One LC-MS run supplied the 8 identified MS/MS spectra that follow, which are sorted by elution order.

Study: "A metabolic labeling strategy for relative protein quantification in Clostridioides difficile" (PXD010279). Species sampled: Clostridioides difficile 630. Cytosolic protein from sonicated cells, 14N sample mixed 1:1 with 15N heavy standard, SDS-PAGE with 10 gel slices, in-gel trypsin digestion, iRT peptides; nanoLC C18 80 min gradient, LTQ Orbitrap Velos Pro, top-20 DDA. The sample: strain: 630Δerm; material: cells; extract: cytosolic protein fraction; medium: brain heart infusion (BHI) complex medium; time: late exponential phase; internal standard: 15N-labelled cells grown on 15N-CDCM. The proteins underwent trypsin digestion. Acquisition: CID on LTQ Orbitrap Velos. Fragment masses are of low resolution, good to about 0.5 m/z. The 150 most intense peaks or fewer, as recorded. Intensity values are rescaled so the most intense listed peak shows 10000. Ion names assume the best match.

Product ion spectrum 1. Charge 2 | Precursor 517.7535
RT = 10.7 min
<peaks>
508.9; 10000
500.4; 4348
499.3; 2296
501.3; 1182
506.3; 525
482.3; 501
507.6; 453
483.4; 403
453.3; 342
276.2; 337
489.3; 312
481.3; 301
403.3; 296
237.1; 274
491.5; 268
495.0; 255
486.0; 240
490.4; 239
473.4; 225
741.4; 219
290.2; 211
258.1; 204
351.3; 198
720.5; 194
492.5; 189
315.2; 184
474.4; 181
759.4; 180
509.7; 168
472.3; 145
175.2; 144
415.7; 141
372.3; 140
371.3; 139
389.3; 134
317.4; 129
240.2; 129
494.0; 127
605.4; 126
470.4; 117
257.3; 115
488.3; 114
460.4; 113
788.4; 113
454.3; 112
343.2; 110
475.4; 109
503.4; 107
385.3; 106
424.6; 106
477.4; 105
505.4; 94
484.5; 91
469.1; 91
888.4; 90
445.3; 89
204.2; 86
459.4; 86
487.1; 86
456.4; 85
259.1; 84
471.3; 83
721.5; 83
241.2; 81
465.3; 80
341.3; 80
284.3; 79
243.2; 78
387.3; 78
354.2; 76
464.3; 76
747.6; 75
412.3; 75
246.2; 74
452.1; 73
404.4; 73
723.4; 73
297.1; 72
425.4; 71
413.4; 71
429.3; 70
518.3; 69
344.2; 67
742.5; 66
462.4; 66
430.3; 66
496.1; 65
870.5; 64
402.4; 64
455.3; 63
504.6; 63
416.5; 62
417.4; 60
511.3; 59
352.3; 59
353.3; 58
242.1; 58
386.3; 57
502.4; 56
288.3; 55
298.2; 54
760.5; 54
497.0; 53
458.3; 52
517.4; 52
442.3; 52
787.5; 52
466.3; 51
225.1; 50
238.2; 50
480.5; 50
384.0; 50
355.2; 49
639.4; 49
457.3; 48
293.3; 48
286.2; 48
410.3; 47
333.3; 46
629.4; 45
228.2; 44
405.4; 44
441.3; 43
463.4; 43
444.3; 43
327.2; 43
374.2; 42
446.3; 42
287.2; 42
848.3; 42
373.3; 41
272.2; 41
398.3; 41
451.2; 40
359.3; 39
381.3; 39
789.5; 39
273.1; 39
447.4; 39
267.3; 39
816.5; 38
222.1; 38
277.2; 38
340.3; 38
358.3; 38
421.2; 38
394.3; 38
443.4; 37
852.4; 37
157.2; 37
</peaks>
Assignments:
y2: 276.2
y4: 506.3
y8++: 453.3
y2-H2O: 258.1
y4-NH3: 489.3
b7-H2O: 741.4
parent-H2O++: 508.9
b7-H2O isotope: 742.5
Likeliest peptide: EGKDVTEEK (firm, 99%)
Mods: none
Formula: C42H71N11O19
Monoisotopic mass: 1033.4928 Da
Bond coverage: 3 of 8
Neutral mass: 1033.492 Da

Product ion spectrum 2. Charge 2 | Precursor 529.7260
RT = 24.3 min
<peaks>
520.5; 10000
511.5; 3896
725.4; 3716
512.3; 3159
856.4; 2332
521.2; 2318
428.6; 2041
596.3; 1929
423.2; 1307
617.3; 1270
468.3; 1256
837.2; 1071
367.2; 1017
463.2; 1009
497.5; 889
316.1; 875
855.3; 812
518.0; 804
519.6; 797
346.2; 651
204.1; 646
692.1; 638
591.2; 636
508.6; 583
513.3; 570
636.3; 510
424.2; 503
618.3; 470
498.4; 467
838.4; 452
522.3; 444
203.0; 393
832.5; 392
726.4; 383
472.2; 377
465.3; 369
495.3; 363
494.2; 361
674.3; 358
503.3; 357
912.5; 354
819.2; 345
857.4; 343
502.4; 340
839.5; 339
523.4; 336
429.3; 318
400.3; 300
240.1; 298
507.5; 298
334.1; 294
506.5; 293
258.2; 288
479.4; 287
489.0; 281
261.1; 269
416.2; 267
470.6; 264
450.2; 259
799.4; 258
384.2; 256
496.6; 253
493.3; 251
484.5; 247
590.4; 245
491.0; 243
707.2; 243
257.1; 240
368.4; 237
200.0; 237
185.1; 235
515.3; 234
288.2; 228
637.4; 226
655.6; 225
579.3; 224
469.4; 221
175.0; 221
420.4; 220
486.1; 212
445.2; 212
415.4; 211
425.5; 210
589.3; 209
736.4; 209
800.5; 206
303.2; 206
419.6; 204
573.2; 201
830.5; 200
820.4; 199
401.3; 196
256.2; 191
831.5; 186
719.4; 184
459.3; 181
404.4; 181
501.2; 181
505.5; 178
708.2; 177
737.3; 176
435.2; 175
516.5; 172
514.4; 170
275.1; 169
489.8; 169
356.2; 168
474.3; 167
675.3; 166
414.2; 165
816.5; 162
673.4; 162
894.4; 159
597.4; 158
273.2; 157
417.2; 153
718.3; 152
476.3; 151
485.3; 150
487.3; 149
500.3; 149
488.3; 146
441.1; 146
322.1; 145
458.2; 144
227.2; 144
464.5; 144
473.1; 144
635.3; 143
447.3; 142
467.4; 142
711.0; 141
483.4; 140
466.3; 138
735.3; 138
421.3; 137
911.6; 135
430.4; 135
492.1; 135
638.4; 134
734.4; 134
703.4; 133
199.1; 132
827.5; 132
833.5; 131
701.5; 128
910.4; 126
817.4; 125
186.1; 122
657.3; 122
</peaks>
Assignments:
y2: 204.1
y3: 367.2
y4: 468.3
y5: 596.3
y6: 725.4
y7: 856.4
y7++: 428.6
b2: 203.0
b3: 334.1
b4: 463.2
b5: 591.2
b7: 855.3
y4-H2O: 450.2
y5-NH3: 579.3
b2-H2O: 185.1
b3-H2O: 316.1
b4-H2O: 445.2
b5-H2O: 573.2
b6-H2O: 674.3
parent-H2O++: 520.5
y3 isotope: 368.4
y4 isotope: 469.4
y5 isotope: 597.4
b6-H2O isotope: 675.3
y6 isotope: 726.4
y7 isotope: 857.4
Likeliest peptide: DSMEQTYGK (firm, 99%)
Mods: none
Formula: C43H67N11O18S
Monoisotopic mass: 1057.4386 Da
Bond coverage: 6 of 8
Neutral mass: 1057.437 Da

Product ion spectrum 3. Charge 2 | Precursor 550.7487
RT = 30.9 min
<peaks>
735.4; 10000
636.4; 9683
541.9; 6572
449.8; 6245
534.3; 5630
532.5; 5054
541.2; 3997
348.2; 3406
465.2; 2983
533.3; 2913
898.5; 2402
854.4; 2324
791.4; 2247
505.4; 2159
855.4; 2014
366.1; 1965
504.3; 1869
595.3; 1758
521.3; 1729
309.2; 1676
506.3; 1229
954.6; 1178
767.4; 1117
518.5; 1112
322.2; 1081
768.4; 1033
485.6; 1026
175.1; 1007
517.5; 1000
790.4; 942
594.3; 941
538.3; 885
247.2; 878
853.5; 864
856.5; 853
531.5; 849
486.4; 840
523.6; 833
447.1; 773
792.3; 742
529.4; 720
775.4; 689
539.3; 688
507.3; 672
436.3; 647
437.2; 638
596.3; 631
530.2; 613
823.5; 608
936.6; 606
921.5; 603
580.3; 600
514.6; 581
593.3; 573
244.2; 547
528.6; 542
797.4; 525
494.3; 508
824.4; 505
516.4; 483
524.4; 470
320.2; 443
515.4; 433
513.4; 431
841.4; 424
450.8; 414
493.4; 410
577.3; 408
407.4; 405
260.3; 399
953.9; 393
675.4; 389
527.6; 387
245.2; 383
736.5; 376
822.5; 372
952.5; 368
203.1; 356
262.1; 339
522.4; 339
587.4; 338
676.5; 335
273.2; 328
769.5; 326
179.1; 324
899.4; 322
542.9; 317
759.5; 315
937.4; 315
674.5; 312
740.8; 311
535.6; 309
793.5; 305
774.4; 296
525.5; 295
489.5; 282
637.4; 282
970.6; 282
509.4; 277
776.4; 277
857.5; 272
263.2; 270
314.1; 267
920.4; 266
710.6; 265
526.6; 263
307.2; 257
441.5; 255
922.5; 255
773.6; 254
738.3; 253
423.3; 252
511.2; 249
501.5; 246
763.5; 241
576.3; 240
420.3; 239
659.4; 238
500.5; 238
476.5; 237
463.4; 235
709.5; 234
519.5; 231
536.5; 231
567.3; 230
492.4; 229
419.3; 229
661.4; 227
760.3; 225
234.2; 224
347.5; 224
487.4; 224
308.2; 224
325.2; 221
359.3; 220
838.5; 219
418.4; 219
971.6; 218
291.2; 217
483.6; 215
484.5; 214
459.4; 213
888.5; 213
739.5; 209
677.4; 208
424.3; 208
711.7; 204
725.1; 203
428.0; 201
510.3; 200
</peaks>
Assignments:
y2: 260.3
y3: 407.4
y4: 521.3
y5: 636.4
y6: 735.4
y7: 898.5
y7++: 449.8
b2: 203.1
b3: 366.1
b4: 465.2
b5: 580.3
b7: 841.4
b8: 954.6
b3-H2O: 348.2
a2: 175.1
parent-H2O++: 541.9
y4 isotope: 522.4
y5 isotope: 637.4
y6 isotope: 736.5
y7 isotope: 899.4
Likeliest peptide: DSYVDNM(ox)IK (firm, 99%)
Mods: oxidation on M7
Formula: C46H73N11O18S
Monoisotopic mass: 1099.4856 Da
Bond coverage: 7 of 8
Neutral mass: 1099.483 Da

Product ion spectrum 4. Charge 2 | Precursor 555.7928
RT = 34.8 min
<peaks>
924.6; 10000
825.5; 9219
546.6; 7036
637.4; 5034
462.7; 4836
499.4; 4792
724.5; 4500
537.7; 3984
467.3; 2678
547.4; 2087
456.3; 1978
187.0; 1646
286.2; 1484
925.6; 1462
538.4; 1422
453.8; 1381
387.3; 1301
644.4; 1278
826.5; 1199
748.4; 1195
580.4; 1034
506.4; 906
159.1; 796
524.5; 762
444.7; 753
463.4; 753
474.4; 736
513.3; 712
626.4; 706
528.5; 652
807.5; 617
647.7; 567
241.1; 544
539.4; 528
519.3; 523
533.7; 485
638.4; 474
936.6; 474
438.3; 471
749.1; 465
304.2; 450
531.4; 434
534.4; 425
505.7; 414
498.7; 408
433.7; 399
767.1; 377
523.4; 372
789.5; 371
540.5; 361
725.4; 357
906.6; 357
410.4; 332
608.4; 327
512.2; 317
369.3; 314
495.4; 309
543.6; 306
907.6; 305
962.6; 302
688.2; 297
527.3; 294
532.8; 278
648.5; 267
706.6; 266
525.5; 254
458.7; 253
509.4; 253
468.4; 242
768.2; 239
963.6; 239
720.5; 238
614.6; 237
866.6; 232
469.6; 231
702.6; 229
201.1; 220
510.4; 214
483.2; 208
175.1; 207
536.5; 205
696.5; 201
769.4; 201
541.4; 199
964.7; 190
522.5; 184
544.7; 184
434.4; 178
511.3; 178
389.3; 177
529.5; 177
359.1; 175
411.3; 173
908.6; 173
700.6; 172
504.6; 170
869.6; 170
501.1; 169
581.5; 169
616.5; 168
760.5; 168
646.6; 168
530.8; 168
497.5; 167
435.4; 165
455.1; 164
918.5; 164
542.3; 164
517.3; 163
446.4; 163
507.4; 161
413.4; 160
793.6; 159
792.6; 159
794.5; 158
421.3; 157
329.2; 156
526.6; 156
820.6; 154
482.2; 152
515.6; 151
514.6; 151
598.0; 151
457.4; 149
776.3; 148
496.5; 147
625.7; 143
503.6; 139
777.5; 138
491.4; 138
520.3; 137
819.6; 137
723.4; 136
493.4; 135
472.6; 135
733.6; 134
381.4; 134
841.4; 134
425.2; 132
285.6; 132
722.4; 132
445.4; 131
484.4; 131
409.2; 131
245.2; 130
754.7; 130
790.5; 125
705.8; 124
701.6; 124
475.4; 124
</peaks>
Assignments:
y1: 175.1
y2: 304.2
y3: 467.3
y4: 580.4
y5: 637.4
y6: 724.5
y7: 825.5
y8: 924.6
y8++: 462.7
b2: 187.0
b3: 286.2
b4: 387.3
b5: 474.4
b6: 531.4
b7: 644.4
b9: 936.6
y8-H2O: 906.6
y8-H2O++: 453.8
b4-H2O: 369.3
b5-H2O: 456.3
b6-H2O: 513.3
b7-H2O: 626.4
b8-H2O: 789.5
parent-H2O++: 546.6
b5-H2O isotope: 457.4
y3 isotope: 468.4
b5 isotope: 475.4
y4 isotope: 581.5
y5 isotope: 638.4
y6 isotope: 725.4
b8-H2O isotope: 790.5
y7 isotope: 826.5
y8 isotope: 925.6
Likeliest peptide: SVVTSGIYER (firm, 99%)
Mods: none
Formula: C48H79N13O17
Monoisotopic mass: 1109.5717 Da
Bond coverage: 8 of 9
Neutral mass: 1109.571 Da

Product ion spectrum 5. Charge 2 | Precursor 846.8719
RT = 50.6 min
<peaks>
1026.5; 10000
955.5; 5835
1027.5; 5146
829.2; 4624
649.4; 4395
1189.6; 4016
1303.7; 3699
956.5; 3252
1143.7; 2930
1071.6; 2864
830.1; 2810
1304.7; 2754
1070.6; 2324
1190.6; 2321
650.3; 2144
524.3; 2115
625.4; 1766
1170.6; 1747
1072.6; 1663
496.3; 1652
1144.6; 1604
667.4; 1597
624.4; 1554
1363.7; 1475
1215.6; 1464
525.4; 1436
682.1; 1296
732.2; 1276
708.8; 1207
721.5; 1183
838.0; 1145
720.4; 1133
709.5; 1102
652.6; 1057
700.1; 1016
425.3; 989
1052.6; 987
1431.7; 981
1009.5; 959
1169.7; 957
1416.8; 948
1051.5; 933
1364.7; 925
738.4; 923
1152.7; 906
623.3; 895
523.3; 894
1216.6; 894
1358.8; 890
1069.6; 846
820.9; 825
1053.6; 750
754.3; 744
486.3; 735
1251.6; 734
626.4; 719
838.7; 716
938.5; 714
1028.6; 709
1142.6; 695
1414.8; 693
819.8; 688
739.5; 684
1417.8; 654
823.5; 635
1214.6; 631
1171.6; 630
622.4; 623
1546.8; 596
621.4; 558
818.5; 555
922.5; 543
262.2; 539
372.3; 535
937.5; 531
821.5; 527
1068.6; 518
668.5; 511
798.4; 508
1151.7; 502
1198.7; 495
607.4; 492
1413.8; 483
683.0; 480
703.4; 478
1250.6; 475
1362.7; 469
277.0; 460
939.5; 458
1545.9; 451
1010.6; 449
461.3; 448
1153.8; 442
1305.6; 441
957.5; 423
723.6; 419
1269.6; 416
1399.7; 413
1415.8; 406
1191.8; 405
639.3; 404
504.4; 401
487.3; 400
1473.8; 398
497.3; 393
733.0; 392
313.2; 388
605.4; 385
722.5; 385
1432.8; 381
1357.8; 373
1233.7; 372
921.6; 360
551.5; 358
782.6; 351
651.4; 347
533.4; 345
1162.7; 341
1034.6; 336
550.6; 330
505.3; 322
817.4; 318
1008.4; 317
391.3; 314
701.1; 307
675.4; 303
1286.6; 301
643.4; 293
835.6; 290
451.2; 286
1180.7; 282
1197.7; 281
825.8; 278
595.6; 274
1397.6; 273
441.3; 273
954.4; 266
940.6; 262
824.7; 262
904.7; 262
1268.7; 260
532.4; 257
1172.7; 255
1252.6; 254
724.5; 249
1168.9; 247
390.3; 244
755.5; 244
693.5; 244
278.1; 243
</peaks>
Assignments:
y2: 262.2
y3: 425.3
y4: 496.3
y5: 625.4
y6: 754.3
y8: 955.5
y9: 1026.5
y10: 1189.6
y11: 1303.7
y11++: 652.6
y12: 1416.8
y12++: 708.8
b3: 390.3
b4: 504.4
b5: 667.4
b6: 738.4
b8: 939.5
b9: 1068.6
b10: 1197.7
b11: 1268.7
b12: 1431.7
y5-H2O: 607.4
y7-H2O: 823.5
y8-H2O: 937.5
y9-NH3: 1009.5
y11-NH3: 1286.6
b3-H2O: 372.3
b4-H2O: 486.3
b5-H2O: 649.4
b6-H2O: 720.4
b6-NH3: 721.5
b8-H2O: 921.6
b8-NH3: 922.5
b9-NH3: 1051.5
b11-H2O: 1250.6
b11-NH3: 1251.6
a5: 639.3
parent-H2O++: 838.0
y4 isotope: 497.3
y5 isotope: 626.4
b5 isotope: 668.5
b6-NH3 isotope: 722.5
y6 isotope: 755.5
b8 isotope: 940.6
y8 isotope: 956.5
y9-NH3 isotope: 1010.6
y9 isotope: 1027.5
y10 isotope: 1190.6
b11-NH3 isotope: 1252.6
y11 isotope: 1304.7
y12 isotope: 1417.8
b12 isotope: 1432.8
Likeliest peptide: EFLNYANSEEAYDK (firm, 99%)
Mods: none
Formula: C75H105N17O28
Monoisotopic mass: 1691.7315 Da
Bond coverage: 10 of 13
Neutral mass: 1691.729 Da

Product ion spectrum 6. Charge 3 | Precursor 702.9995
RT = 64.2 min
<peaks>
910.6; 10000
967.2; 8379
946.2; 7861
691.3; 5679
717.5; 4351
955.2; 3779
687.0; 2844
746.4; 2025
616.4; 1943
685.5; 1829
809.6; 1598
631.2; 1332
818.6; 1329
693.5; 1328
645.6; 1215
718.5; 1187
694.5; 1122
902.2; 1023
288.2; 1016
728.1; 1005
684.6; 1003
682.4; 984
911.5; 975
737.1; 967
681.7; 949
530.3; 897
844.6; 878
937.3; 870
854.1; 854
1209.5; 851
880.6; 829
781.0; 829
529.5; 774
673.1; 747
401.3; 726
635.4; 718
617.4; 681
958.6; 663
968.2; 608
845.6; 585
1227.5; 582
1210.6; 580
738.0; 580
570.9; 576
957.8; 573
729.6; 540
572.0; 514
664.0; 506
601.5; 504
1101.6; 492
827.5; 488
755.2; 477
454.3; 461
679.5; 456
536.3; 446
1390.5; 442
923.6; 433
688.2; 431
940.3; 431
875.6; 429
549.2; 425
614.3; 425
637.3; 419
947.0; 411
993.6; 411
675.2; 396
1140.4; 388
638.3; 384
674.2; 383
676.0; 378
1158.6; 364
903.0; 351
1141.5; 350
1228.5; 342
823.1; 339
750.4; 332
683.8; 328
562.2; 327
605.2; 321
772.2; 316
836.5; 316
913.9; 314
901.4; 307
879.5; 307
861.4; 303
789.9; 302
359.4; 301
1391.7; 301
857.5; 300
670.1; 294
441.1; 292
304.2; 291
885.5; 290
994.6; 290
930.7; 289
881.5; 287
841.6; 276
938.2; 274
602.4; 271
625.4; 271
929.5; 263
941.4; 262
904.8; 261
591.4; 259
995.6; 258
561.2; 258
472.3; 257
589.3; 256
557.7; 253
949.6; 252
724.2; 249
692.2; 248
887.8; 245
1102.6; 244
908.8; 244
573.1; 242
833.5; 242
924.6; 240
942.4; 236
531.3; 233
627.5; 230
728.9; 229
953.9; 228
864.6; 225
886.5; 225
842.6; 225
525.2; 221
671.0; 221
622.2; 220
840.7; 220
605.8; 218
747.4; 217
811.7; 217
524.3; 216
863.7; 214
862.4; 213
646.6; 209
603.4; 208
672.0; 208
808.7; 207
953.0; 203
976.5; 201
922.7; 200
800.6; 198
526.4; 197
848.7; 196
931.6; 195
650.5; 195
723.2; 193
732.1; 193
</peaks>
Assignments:
y2: 288.2
y3: 401.3
y4: 529.5
y5: 616.4
y6: 717.5
y7: 880.6
y12++: 737.1
y13++: 818.6
y15++: 955.2
b4: 472.3
b5: 635.4
b6: 750.4
b9: 1140.4
b10: 1227.5
b11: 1390.5
b12++: 746.4
b14++: 854.1
b15++: 910.6
b16++: 967.2
y13-H2O++: 809.6
y15-H2O++: 946.2
b10-H2O: 1209.5
b11-H2O++: 687.0
b13-H2O++: 781.0
y5 isotope: 617.4
y6 isotope: 718.5
y7 isotope: 881.5
b9 isotope: 1141.5
b10-H2O isotope: 1210.6
b10 isotope: 1228.5
b11 isotope: 1391.7
Likeliest peptide: VVSWYDNEM(ox)SYTSQLIR (firm, 99%)
Mods: oxidation on M9
Formula: C93H139N23O31S
Monoisotopic mass: 2105.9728 Da
Bond coverage: 12 of 16
Neutral mass: 2105.977 Da

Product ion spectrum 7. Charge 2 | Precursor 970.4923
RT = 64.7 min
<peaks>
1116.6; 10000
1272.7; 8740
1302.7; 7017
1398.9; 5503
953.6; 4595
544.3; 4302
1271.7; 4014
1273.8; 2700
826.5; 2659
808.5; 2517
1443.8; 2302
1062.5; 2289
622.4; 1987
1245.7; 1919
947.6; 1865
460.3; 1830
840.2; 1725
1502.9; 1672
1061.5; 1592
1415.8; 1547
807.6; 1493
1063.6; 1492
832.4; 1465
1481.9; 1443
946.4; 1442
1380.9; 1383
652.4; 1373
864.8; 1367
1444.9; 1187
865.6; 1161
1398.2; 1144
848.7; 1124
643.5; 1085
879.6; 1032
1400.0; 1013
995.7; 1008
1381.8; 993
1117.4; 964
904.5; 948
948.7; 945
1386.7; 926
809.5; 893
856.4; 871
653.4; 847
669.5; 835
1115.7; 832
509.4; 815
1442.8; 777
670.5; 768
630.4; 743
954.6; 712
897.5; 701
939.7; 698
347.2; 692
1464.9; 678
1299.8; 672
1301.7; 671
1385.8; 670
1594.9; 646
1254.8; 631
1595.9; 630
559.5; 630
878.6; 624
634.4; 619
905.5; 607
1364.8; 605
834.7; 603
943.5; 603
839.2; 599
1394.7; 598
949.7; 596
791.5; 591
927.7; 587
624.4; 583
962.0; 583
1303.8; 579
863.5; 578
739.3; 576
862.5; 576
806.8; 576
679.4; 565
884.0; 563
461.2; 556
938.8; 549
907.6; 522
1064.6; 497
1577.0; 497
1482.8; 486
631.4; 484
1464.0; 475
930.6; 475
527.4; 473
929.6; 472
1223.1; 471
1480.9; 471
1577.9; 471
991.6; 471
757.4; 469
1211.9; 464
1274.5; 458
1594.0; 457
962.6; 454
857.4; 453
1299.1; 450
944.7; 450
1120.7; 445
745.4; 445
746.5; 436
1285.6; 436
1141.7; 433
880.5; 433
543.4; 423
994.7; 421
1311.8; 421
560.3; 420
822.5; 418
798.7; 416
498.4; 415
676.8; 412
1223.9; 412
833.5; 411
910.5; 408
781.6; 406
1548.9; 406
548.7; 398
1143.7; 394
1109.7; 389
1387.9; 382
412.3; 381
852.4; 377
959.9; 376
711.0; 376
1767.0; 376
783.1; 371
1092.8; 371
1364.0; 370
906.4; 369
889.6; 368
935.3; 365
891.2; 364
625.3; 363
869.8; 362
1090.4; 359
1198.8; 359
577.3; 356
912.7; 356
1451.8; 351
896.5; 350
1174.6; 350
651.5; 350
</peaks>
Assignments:
y3: 347.2
y4: 460.3
y5: 559.5
y6: 630.4
y7: 745.4
y8: 832.4
y9: 946.4
y10: 1061.5
y11: 1174.6
y12: 1271.7
y13: 1385.8
y14: 1442.8
y17++: 864.8
b5: 498.4
b7: 669.5
b9: 879.6
b15: 1480.9
b16: 1594.0
b7-H2O: 651.5
b7-NH3: 652.4
b9-NH3: 862.5
a6: 527.4
y4 isotope: 461.2
y8 isotope: 833.5
b9 isotope: 880.5
Likeliest peptide: VLDGLGNPIDNSDAVLGDR (good, 90%)
Mods: none
Formula: C81H134N24O31
Monoisotopic mass: 1938.9647 Da
Bond coverage: 13 of 18
Neutral mass: 1938.970 Da

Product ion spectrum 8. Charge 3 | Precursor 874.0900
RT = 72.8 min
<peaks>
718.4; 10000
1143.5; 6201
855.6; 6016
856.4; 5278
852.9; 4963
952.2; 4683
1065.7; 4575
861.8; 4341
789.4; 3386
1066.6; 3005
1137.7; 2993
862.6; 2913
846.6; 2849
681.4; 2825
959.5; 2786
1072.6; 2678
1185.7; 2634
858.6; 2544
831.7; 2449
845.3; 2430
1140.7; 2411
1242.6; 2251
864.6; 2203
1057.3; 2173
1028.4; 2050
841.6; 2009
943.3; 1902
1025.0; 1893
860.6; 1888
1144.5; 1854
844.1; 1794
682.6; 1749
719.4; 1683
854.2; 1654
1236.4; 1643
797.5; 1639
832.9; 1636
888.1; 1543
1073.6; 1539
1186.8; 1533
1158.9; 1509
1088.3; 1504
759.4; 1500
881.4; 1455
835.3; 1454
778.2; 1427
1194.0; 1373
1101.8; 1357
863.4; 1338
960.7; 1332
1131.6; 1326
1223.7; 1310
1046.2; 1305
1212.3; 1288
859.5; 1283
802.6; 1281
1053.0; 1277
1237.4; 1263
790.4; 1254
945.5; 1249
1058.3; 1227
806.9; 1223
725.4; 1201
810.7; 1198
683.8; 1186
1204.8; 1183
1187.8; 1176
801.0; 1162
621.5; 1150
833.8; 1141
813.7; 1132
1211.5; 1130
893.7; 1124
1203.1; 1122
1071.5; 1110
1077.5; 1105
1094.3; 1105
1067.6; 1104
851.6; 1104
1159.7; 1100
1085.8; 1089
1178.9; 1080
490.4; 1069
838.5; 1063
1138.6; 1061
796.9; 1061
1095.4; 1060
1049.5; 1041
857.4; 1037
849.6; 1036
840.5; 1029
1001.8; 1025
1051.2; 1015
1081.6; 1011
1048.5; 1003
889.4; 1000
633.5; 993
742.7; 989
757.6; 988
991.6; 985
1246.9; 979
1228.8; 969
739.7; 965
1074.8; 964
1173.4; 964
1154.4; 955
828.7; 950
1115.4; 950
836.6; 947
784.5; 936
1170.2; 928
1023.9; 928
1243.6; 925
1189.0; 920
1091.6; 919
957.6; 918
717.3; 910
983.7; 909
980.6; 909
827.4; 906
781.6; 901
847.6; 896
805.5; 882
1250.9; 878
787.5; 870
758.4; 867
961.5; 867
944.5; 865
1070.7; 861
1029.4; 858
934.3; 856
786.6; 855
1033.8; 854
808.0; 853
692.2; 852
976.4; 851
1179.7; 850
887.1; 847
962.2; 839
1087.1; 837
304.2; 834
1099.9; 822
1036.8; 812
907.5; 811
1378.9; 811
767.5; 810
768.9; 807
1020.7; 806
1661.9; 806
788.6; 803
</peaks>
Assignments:
y2: 304.2
y4: 490.4
y6: 718.4
y7: 881.4
y8: 1028.4
y9: 1143.5
y10: 1242.6
y20++: 1140.7
y21++: 1204.8
b10: 1065.7
b12++: 633.5
b13: 1378.9
b14++: 739.7
b17++: 952.2
b22++: 1223.7
b16-H2O++: 861.8
y6 isotope: 719.4
y8 isotope: 1029.4
b10 isotope: 1066.6
y9 isotope: 1144.5
y10 isotope: 1243.6
Likeliest peptide: VIKPGDNIEVAELVDM(ox)YPMGEER (firm, 99%)
Mods: oxidation on M16
Formula: C113H182N28O39S2
Monoisotopic mass: 2619.2560 Da
Bond coverage: 12 of 22
Neutral mass: 2619.248 Da